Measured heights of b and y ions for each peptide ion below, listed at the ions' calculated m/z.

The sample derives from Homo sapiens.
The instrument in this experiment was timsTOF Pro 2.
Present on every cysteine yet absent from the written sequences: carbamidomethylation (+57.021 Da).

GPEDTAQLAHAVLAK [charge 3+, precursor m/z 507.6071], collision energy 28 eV
331.234 46 y3
399.151 50 b4
430.302 27 y4
475.793 50 y9++
501.340 100 y5
510.741 59 b10++
511.311 53 y10++
561.835 38 y11++
619.349 25 y12++
638.398 39 y6
652.336 43 b13++
683.870 87 y13++
709.436 43 y7
822.520 38 y8
883.416 22 b9
950.578 22 y9
1020.474 28 b10

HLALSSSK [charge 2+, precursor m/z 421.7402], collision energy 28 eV
234.145 38 y2
251.150 86 b2
321.177 42 y3
322.187 30 b3
408.209 50 y4
435.271 44 b4
521.293 75 y5
522.303 36 b5
592.330 100 y6
609.336 16 b6
696.367 8 b7
705.414 36 y7

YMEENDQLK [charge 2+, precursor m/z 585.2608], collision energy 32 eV
260.197 36 y2
295.111 53 b2
388.255 18 y3
424.154 22 b3
503.282 44 y4
553.196 43 b4
617.325 35 y5
746.368 100 y6
782.266 46 b6
875.411 78 y7
910.325 31 b7
1006.451 9 y8

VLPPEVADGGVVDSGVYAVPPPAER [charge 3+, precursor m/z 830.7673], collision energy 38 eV
333.682 80 y6++
500.267 39 y9++
536.308 67 b5
569.304 16 y5
635.376 44 b6
666.357 100 y6
706.413 52 b7
765.425 33 y7
821.440 17 b8
835.431 48 y17++
836.462 78 y8
878.462 97 b9
935.483 17 b10
999.526 52 y9
1034.552 41 b11
1133.620 17 b12

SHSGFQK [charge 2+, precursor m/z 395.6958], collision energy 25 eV
225.098 59 b2
312.130 22 b3
369.152 60 b4
422.240 43 y3
479.261 59 y4
516.220 100 b5
566.293 59 y5
644.279 54 b6
703.352 22 y6

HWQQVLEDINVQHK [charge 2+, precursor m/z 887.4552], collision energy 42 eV
284.172 100 y2
324.146 86 b2
412.230 52 y3
580.263 55 b4
625.342 14 y5
679.331 48 b5
738.426 13 y6
792.415 31 b6
853.453 30 y7

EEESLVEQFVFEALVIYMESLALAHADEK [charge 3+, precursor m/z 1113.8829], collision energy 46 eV
259.092 66 b2
388.135 41 b3
391.182 43 y3
475.167 85 b4
588.251 52 b5
599.278 18 y5
670.315 33 y6
687.320 41 b6
783.400 39 y7
816.362 66 b7
854.437 16 y8
937.490 92 y17++
967.521 36 y9
1075.546 41 y19++
1091.489 100 b9
1125.080 100 y20++
1190.558 16 b10
1314.636 75 y12
1327.165 36 y23++